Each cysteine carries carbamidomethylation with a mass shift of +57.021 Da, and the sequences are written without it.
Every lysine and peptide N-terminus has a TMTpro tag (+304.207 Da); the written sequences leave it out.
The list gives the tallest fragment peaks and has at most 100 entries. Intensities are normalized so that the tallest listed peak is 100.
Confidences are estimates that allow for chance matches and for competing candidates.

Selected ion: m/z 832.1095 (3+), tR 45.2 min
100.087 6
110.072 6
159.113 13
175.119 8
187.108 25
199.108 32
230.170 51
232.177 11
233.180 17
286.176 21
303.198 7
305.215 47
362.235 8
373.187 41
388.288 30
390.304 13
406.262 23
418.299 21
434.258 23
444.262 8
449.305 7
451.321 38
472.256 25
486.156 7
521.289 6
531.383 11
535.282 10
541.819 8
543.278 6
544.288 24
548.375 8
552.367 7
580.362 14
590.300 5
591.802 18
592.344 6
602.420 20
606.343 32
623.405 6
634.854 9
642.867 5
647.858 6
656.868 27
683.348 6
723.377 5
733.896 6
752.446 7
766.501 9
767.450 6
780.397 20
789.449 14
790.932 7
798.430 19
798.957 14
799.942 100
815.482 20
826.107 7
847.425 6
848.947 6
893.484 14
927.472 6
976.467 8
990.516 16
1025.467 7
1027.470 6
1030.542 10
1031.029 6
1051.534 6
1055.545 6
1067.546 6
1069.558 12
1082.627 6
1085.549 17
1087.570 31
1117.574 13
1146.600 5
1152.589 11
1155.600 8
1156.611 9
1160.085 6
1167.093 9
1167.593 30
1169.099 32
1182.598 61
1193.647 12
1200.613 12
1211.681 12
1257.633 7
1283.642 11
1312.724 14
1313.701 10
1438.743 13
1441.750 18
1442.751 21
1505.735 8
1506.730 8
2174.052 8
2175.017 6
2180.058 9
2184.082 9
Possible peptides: {"ESKEETPGTEW[Dioxidation]EK": "90%"}
Formula: C90[13C]21H175N19[15N]6O38; Monoisotopic mass: 2493.3056 Da; Precursor error: +0.4 ppm; Bond coverage: 11 of 12; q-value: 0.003; Protein match: Clathrin light chain B (CLTB, P09497); Organism: Homo sapiens; Residues whose order the peaks leave open: K3-E4
Fragment annotation: intact tag = 305.215, a1 = 406.262, b1 = 434.258, y1 = 451.321, b2 = 521.289, b4++ = 541.819, y6++ = 543.278, y2 = 580.362, y7++ = 591.802, b5++ = 606.343, b6-H2O++ = 647.858, b6++ = 656.868, b8++ = 733.896, y3 = 798.430, parent-H2O+++ = 826.107, b10++ = 848.947, y4 = 927.472, y12++ = 1031.029, b4 = 1082.627, y6 = 1085.549, y7 = 1182.598, b5 = 1211.681, y8 = 1283.642, b6 = 1312.724

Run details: Experimental condition: organism: Homo sapiens; influenza A virus; strain: A549; material: cells; fraction: F13. Digestion enzyme: trypsin. Which fragmentation method? HCD.